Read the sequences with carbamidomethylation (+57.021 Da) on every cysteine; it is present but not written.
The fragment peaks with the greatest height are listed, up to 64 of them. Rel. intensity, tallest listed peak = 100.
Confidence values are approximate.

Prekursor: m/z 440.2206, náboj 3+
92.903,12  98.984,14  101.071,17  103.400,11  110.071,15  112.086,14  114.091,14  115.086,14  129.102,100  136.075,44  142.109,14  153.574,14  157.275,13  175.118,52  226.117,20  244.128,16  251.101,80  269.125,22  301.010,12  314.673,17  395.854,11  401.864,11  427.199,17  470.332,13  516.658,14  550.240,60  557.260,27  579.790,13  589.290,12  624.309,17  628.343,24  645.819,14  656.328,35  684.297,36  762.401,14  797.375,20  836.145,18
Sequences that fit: {"AAEREVISCQR": "confident"}
Mods: only the fixed ones | Molecular formula: C52H91N19O19S | Calculated mass: 1317.6459 Da | Error: -4.5 ppm | Protein match: RNA polymerase sigma factor SigA (rpoD, A0A0K2G9K6) | Neutral mass: 1317.640 Da | Stretches of unproven order: A2-E5, S8-Q10
Peak assignments:
175.118,y1
550.240,y4
762.401,y6
624.309,y10(2+)
557.260,b5
656.328,b6
579.790,y9-18(2+)
115.086,a2
244.128,a3
628.343,a6
101.071,imm(Q)
112.086,imm(R-17)

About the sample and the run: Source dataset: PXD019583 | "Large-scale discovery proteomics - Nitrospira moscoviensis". The biological material was derived from Nitrospira moscoviensis. Sample details: run type: fraction series; strain: M-1; genome: NZ_CP011801.1; material: cells; medium: NOB mineral salts medium with nitrite; setting: membrane bioreactor, steady state; extract: soluble protein fraction, high pH reversed-phase fractionated; fraction: high pH fraction 8. The proteins underwent trypsin digestion. Acquired on Q Exactive.